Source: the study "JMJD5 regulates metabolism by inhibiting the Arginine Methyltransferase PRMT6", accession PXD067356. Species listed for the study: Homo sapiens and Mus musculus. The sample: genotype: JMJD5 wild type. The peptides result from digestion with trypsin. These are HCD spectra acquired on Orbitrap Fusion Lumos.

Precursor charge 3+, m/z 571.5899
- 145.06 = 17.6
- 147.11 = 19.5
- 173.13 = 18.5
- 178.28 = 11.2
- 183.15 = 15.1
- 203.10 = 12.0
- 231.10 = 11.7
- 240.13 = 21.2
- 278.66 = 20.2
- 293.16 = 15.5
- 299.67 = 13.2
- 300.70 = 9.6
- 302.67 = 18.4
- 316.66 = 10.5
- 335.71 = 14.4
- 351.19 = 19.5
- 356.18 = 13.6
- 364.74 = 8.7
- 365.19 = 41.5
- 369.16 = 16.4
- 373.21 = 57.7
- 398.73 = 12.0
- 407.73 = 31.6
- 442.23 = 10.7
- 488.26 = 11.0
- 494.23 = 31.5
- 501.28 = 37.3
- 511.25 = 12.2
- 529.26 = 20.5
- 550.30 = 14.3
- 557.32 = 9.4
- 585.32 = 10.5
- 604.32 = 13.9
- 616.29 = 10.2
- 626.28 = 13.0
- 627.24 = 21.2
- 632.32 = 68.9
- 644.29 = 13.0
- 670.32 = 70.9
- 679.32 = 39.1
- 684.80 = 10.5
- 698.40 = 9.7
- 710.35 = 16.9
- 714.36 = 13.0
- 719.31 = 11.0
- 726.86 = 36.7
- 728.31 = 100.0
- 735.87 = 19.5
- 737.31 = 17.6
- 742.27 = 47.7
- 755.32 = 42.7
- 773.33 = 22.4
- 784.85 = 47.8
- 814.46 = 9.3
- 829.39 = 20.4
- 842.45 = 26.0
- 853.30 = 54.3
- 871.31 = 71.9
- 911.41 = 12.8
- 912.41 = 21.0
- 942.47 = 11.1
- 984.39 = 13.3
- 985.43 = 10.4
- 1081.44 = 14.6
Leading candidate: GSISRMPIEDSS[Phospho]PEK [95%]
PTMs: phosphorylation on S12
Theoretical neutral mass: 1711.7488 Da
Intensity explained: 63%
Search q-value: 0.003
Protein: Nuclear receptor corepressor 1 (NCOR1, O75376)
Location: 1185-1199
Observed mass: 1711.748 Da
Interpreted peaks:
- 145.06 = 17.6 = b2
- 147.11 = 19.5 = y1
- 173.13 = 18.5 = unknown
- 178.28 = 11.2 = unknown
- 183.15 = 15.1 = unknown
- 203.10 = 12.0 = unknown
- 231.10 = 11.7 = unknown
- 240.13 = 21.2 = b3-H2O
- 278.66 = 20.2 = unknown
- 293.16 = 15.5 = unknown
- 299.67 = 13.2 = unknown
- 300.70 = 9.6 = unknown
- 302.67 = 18.4 = unknown
- 316.66 = 10.5 = b6^2+
- 335.71 = 14.4 = unknown
- 351.19 = 19.5 = unknown
- 356.18 = 13.6 = y3-NH3
- 364.74 = 8.7 = unknown
- 365.19 = 41.5 = b7^2+
- 369.16 = 16.4 = unknown
- 373.21 = 57.7 = y3
- 398.73 = 12.0 = unknown
- 407.73 = 31.6 = unknown
- 442.23 = 10.7 = y4-H3PO4
- 488.26 = 11.0 = internal ISRM
- 494.23 = 31.5 = unknown
- 501.28 = 37.3 = b5
- 511.25 = 12.2 = unknown
- 529.26 = 20.5 = y5-H3PO4
- 550.30 = 14.3 = unknown
- 557.32 = 9.4 = unknown
- 585.32 = 10.5 = unknown
- 604.32 = 13.9 = a6
- 616.29 = 10.2 = unknown
- 626.28 = 13.0 = unknown
- 627.24 = 21.2 = y5
- 632.32 = 68.9 = b6
- 644.29 = 13.0 = y6-H3PO4
- 670.32 = 70.9 = b13-H3PO4^2+
- 679.32 = 39.1 = y12-H3PO4^2+
- 684.80 = 10.5 = y11^2+
- 698.40 = 9.7 = unknown
- 710.35 = 16.9 = unknown
- 714.36 = 13.0 = unknown
- 719.31 = 11.0 = b13^2+
- 726.86 = 36.7 = unknown
- 728.31 = 100.0 = y12^2+
- 735.87 = 19.5 = y13-H3PO4^2+
- 737.31 = 17.6 = unknown
- 742.27 = 47.7 = y6
- 755.32 = 42.7 = unknown
- 773.33 = 22.4 = y7-H3PO4
- 784.85 = 47.8 = y13^2+
- 814.46 = 9.3 = a8
- 829.39 = 20.4 = unknown
- 842.45 = 26.0 = b8
- 853.30 = 54.3 = y7-H2O
- 871.31 = 71.9 = y7
- 911.41 = 12.8 = unknown
- 912.41 = 21.0 = unknown
- 942.47 = 11.1 = unknown
- 984.39 = 13.3 = y8
- 985.43 = 10.4 = unknown
- 1081.44 = 14.6 = y9